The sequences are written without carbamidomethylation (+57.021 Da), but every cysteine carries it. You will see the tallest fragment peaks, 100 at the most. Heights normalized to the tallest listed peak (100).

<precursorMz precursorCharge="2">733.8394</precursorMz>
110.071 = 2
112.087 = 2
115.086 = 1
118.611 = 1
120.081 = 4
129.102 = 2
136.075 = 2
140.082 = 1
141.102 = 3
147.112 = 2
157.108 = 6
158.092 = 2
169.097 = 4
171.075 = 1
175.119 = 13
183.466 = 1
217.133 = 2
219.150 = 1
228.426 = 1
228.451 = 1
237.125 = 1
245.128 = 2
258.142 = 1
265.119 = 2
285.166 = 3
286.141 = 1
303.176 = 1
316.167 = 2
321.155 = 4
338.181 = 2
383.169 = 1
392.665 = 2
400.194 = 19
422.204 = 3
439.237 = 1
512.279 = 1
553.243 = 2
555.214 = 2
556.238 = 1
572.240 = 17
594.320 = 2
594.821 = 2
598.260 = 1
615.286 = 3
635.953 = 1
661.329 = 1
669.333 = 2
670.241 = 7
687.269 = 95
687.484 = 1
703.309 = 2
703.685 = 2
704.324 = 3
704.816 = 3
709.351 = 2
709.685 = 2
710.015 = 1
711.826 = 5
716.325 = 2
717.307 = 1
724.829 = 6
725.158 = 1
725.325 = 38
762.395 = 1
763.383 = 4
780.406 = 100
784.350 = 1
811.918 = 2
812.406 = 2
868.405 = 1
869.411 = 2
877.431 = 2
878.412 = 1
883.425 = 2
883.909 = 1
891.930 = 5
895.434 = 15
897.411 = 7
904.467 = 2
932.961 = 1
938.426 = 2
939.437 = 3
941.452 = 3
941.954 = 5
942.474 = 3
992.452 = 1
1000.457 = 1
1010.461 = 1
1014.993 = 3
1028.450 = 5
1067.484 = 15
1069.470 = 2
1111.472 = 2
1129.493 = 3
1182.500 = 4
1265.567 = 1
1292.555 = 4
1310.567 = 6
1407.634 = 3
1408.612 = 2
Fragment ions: 175.119 [y1], 338.181 [y2], 780.406 [y6], 895.434 [y7], 1010.461 [y8], 1067.484 [y9], 1182.500 [y10], 1310.567 [y11], 285.166 [b2], 400.194 [b3], 572.240 [b5], 687.269 [b6], 392.665 [b7^2+], 897.411 [b8], 1028.450 [b9], 1129.493 [b10], 1292.555 [b11], 157.108 [y1-H2O], 158.092 [y1-NH3], 321.155 [y2-NH3], 422.204 [y3-NH3], 553.243 [y4-NH3], 762.395 [y6-H2O], 763.383 [y6-NH3], 877.431 [y7-H2O], 878.412 [y7-NH3], 992.452 [y8-H2O], 383.169 [b3-NH3], 555.214 [b5-NH3], 670.241 [b6-NH3], 869.411 [a8], 1000.457 [a9], 724.829 [p-H2O^2+], 725.325 [p-NH3^2+], 237.125 [internal-TY-CO], 265.119 [internal-TY], 112.087 [R-NH3 immonium], 136.075 [Y immonium]
Plausible peptides:
1) RQN(+0.98)GDDPLMTYR	0.99
Mods: deamidation on N3; Formula: C60H95N19O22S; Calculated monoisotopic mass: 1465.6620 Da; Mass error: +1.5 ppm; Explained intensity: 77%; Bonds covered: 11 of 11; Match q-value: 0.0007

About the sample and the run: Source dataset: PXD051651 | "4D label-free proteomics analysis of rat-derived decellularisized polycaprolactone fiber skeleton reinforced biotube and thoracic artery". Sample: Rattus norvegicus. Recorded for this sample: material: decellularized polycaprolactone fiber reinforced biotube. Digest: trypsin. Spectra were recorded on Orbitrap Fusion using HCD fragmentation.